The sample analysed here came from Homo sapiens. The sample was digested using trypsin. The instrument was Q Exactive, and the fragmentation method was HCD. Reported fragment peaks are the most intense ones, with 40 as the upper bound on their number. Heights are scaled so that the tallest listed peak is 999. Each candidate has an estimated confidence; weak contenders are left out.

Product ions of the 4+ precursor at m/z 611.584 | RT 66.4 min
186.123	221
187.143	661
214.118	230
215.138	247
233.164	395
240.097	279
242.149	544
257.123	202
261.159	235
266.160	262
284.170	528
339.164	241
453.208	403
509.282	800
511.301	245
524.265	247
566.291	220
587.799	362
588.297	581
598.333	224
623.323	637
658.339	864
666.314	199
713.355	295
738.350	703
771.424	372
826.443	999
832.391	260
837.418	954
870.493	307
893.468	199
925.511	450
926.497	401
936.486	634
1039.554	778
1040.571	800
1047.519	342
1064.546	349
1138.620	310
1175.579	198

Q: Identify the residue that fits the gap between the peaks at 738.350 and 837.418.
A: A residue mass of 99.068, that of valine (V), matches the observed gap of 99.068.

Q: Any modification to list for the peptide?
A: No modifications to list.

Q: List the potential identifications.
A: IFIHSLDVNVIQQVVDNPQHK
Confidence in the match: confident, 99%

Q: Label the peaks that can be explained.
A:
b7 826.443
y7 837.418
y4 509.282
b9 1039.554
y6 738.350
y5 623.323
y8 936.486
y10-NH3^2+ 588.297
int(IQ) 242.149
y2 284.170
b8 925.511
int(HSLD) 453.208
a2 233.164
y10-H2O^2+ 587.799
y9 1064.546
y9-NH3 1047.519
b10 1138.620
y2-H2O 266.160
y9-NH3^2+ 524.265
b4 511.301
b2 261.159
int(VN) 214.118
b5 598.333
int(VN-CO) 186.123
int(QQ) 257.123
y10-NH3 1175.579

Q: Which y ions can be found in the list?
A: y2, y4, y5, y6, y7, y8 and y9.

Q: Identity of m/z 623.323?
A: The ion at m/z 623.323 is y5, corresponding to the last 5 residues (NPQHK), charge 1+.

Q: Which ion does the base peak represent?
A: m/z: 826.443 | Ion: b7 | Description: the first 7 residues (IFIHSLD), charge 1+